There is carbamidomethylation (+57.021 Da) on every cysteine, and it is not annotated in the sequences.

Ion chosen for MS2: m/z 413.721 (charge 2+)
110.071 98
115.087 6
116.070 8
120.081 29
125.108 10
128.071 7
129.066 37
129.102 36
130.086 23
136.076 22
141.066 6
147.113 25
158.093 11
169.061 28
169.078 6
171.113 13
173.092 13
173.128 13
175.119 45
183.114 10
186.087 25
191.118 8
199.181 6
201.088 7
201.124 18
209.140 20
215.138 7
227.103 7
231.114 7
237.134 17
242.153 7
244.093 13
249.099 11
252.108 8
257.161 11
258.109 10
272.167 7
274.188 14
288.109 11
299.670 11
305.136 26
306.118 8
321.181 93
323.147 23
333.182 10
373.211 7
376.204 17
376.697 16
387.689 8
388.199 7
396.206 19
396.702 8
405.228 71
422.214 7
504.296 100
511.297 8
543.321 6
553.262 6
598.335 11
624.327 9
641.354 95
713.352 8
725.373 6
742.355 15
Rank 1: GQHVMVR
Chance of being right: 99%
Explained intensity: 58%
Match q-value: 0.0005
Taxon: Mus musculus
Precursor neutral mass: 825.427 Da
Peptide ends: one end was not made by the enzyme
What each peak is:
mz,ion
175.12,y1
274.19,y2
405.23,y3
504.30,y4
641.35,y5
321.18,y5^2+
186.09,b2
323.15,b3
422.21,b4
257.16,y2-NH3
388.20,y3-NH3
624.33,y5-NH3
376.70,y6-NH3^2+
169.06,b2-NH3
305.14,b3-H2O
306.12,b3-NH3
158.09,a2
209.14,HV-CO internal
231.11,VM internal
237.13,HV internal
110.07,H immonium

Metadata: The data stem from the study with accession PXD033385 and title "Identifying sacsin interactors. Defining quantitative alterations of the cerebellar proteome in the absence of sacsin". Organisms in this study: Homo sapiens and Mus musculus. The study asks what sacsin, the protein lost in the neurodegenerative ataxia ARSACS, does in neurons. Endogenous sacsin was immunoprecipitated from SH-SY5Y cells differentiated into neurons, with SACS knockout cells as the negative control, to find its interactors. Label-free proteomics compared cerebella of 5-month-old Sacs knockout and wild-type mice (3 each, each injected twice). Experimental condition: strain: C57BL/6; material: cerebellum; genotype: wild type; extract: whole tissue lysate (8 M urea); method: Orbitrap Exploris 480. enzyme=trypsin. Fragmentation = HCD.